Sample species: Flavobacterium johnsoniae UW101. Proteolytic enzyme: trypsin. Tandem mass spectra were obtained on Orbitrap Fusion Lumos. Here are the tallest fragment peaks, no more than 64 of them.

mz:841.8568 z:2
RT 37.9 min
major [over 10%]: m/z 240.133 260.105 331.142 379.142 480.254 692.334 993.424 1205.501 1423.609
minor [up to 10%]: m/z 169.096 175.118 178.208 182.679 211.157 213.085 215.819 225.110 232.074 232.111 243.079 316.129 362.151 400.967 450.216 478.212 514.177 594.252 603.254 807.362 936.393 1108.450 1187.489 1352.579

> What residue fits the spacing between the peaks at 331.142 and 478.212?
Measured gap 147.070 versus residue mass 147.068: a match to phenylalanine (F).

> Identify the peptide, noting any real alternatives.
1. VC(cam)AFPDGEDPDSFAR: almost certain

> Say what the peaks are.
175.118	y1
480.254	y4
692.334	y6
807.362	y7
993.424	y9
1108.450	y10
1205.501	y11
603.254	y11^2
1352.579	y12
1423.609	y13
260.105	b2
331.142	b3
478.212	b4
1187.489	y11-18
594.252	y11-18^2
232.111	a2
450.216	a4
213.085	int. PD
232.074	int. C(cam)A
379.142	int. C(cam)AF
514.177	int. PDGED

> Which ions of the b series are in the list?
b2, b3 and b4.

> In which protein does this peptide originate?
DNA primase (dnaG, A5FIZ9), residues 349 to 363.

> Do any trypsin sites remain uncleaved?
Count: 0.